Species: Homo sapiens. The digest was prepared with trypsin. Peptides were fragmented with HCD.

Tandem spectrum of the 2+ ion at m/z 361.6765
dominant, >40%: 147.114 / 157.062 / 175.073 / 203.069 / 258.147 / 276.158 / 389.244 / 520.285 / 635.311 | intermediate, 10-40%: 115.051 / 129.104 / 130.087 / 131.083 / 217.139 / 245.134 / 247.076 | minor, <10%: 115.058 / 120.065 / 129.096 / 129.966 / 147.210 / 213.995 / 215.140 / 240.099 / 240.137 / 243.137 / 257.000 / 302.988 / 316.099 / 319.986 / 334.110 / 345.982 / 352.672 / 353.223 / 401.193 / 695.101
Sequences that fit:
1. SDMLEK (prob. 99%)
Mods: none
Monoisotopic mass: 721.3316 Da
Precursor mass error: +9.4 ppm
Explained intensity: 77%
Organism: Homo sapiens
Order not shown by the fragments: none
Assignments: 129.104 y(1)-H2O; 130.087 y(1)-NH3; 147.114 y(1); 175.073 a(2); 203.069 b(2); 215.140 internal LE-CO; 217.139 internal ML-CO; 243.137 internal LE; 245.134 internal ML; 247.076 internal DM; 258.147 y(2)-H2O; 276.158 y(2); 316.099 b(3)-H2O; 334.110 b(3); 352.672 p-H2O^2+; 389.244 y(3); 520.285 y(4); 635.311 y(5)